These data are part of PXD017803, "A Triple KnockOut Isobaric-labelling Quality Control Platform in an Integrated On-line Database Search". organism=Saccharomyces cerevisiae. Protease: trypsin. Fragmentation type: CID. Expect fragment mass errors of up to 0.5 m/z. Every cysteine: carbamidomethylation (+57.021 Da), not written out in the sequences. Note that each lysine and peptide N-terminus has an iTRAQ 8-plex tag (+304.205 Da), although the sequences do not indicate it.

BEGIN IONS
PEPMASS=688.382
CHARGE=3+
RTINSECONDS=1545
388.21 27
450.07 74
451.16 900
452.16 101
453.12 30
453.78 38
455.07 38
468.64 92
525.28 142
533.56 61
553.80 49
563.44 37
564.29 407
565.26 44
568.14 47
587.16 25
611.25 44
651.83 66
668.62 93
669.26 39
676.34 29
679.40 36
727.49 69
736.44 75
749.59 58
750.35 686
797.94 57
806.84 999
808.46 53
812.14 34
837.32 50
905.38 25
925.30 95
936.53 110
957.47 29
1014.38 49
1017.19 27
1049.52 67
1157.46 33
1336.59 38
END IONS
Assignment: PGQSYVLGDDYLK
P(correct): 99%
Calculated mass: 2062.1196 Da
Share of listed intensity explained: 81%
Bonds covered: 9 of 12
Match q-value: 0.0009
Protein match: Protein SNQ2 (SNQ2, P32568)
Protein's organism: Saccharomyces cerevisiae
Ions assigned: y1 (451.16), y1 13C (452.16), b6++ (468.64), b7++ (525.28), b8++ (553.80), y2 (564.29), y2 13C (565.26), b3 (587.16), b9++ (611.25), b10++ (668.62), y3 (727.49), b11++ (750.35), b12-H2O++ (797.94), b12++ (806.84), b5 (837.32), b6 (936.53), y5 (957.47), y6 (1014.38), b7 (1049.52), b10 (1336.59)